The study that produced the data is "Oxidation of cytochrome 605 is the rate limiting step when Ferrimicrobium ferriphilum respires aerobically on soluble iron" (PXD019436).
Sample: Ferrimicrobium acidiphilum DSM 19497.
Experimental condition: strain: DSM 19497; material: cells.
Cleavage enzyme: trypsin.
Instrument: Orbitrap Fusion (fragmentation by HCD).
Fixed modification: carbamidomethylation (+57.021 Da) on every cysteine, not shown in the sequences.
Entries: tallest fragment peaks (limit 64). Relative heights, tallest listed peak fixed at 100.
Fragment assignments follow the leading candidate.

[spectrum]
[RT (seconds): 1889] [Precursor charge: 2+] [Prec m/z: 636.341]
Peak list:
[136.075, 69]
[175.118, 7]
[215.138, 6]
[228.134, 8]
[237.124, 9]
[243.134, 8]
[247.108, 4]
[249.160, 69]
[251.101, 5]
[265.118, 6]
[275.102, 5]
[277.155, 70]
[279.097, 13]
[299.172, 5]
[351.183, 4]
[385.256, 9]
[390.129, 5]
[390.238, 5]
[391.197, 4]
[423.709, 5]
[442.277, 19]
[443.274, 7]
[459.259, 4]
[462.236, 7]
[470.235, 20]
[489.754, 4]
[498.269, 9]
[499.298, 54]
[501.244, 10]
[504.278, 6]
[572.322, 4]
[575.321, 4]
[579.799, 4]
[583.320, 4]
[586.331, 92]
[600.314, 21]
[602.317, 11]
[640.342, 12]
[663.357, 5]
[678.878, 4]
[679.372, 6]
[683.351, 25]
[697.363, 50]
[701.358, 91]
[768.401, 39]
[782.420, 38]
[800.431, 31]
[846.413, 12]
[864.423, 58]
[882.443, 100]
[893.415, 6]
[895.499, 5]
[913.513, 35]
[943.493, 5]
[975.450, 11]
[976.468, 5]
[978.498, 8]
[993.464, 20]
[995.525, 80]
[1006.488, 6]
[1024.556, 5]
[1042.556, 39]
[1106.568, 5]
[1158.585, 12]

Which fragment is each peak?
470.235 [y5], 583.320 [y6 +I], 640.342 [y7 +G], 697.363 [y8 +G], 768.401 [y9 +A], 882.443 [y10 +N], 995.525 [y11 +I], 498.269 [y11++], 1158.585 [y12 +Y], 579.799 [y12++], 277.155 [b2 +LY], 390.238 [b3 +I], 504.278 [b4 +N], 575.321 [b5 +A], 864.423 [y10-H2O], 249.160 [a2], 228.134 [IN internal], 299.172 [INA internal], 391.197 [YIN internal], 462.236 [YINA internal], 136.075 [immonium Y]

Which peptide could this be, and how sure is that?
LYINAGGIHGSGL
Match confidence: 99%
Lower-ranked matches: none